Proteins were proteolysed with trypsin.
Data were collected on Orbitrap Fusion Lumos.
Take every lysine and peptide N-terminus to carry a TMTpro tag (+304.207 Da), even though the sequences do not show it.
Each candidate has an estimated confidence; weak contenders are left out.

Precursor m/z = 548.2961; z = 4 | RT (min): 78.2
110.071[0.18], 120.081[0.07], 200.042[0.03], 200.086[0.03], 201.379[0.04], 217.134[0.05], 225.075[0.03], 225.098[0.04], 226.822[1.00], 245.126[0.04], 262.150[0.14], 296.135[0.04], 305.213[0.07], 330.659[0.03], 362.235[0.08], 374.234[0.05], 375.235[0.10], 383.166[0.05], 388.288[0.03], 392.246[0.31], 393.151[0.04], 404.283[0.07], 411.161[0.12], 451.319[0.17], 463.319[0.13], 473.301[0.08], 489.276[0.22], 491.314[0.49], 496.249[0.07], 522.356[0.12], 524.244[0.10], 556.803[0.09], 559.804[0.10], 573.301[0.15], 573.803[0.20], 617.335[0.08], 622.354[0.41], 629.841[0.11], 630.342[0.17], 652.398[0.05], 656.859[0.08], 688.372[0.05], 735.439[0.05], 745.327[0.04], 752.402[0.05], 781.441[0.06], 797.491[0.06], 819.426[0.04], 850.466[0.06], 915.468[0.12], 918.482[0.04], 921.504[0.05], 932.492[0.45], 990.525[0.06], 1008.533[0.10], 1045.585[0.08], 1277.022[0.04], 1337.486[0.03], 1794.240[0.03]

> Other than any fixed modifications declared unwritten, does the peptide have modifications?
No, there is none to report.

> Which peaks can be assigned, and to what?
110.07 (H immonium), 120.08 (F immonium), 225.10 (internal SH), 245.13 (y2-NH3), 262.15 (y2), 296.14 (internal ASH), 305.21 (tag ion), 375.24 (y3), 392.25 (b1), 411.16 (internal DASH), 463.32 (a2), 473.30 (b2-H2O), 489.28 (y4), 491.31 (b2), 573.30 (b8++), 573.80 (b8++ 13C), 617.34 (y5), 622.35 (b3), 629.84 (b9++), 688.37 (y6), 735.44 (b4), 850.47 (b5), 915.47 (y8-NH3), 921.50 (b6), 932.49 (y8), 990.53 (b7-H2O), 1008.53 (b7), 1045.59 (y9)

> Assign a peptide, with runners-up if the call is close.
SVMIDASHLPFAQNISR
ID confidence: high, 99%
Alternative assignments: none in contention